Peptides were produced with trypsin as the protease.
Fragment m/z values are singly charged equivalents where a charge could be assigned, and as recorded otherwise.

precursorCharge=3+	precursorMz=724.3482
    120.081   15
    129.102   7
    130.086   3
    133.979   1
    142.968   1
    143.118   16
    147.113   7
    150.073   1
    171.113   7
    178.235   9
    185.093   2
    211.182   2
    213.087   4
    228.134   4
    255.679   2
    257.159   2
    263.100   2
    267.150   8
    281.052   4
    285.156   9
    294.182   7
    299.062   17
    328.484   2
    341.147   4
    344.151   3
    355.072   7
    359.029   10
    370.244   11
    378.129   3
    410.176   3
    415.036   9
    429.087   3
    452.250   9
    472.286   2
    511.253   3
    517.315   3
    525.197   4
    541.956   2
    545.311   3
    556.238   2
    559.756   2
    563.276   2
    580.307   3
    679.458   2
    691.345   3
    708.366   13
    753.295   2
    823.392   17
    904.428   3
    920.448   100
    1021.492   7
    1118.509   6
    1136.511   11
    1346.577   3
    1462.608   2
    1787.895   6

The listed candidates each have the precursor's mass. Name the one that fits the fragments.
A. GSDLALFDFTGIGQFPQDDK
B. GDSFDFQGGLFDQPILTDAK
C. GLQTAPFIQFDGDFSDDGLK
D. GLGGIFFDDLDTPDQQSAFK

Choose D, GLGGIFFDDLDTPDQQSAFK.

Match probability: 99%
Explained peaks:
120.08: imm. F
129.10: y1-H2O
130.09: y1-NH3
143.12: a2
147.11: y1
171.11: b2
185.09: int. PD-CO
213.09: int. PD
228.13: b3
257.16: a4
267.15: b4-H2O
285.16: b4
294.18: y2
341.15: int. PDQ
378.13: int. FDD
452.25: y4
511.25: y9++
517.32: a6
525.20: int. FFDD
545.31: b6
556.24: int. PDQQS
559.76: y10-H2O++
563.28: y5-NH3
580.31: y5
691.35: y6-NH3
708.37: y6
823.39: y7
904.43: b9-H2O
920.45: y8
1021.49: y9
1118.51: y10-H2O
1136.51: y10